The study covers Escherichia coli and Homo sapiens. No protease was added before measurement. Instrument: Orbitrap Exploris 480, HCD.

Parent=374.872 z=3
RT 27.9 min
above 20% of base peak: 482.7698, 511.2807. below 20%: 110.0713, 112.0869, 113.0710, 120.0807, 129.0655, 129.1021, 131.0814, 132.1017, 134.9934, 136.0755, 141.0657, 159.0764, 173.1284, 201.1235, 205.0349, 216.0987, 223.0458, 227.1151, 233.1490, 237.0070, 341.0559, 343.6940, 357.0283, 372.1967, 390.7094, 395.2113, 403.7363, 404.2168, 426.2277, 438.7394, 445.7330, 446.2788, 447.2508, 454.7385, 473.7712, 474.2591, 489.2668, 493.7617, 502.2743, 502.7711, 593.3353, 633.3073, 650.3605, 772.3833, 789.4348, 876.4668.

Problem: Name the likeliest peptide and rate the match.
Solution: TGASRGFGRTL, probability 0.99

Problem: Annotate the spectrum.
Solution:
- y1, 132.1017
- y2, 233.1490
- y5, 593.3353
- y6, 650.3605
- y7++, 403.7363
- y8++, 447.2508
- y9++, 482.7698
- y10++, 511.2807
- b2, 159.0764
- b9++, 445.7330
- y7-NH3, 789.4348
- y8-NH3, 876.4668
- y8-NH3++, 438.7394
- y9-NH3++, 474.2591
- y10-H2O++, 502.2743
- y10-NH3++, 502.7711
- b2-H2O, 141.0657
- a2, 131.0814
- internal GA, 129.0655
- internal GAS, 216.0987
- internal GASR, 372.1967
- imm R-NH3, 112.0869
- imm F, 120.0807

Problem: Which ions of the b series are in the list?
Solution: b2 and b9.

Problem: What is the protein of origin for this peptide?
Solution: Sepiapterin reductase (SPR, P35270, Homo sapiens), residues 13 to 23.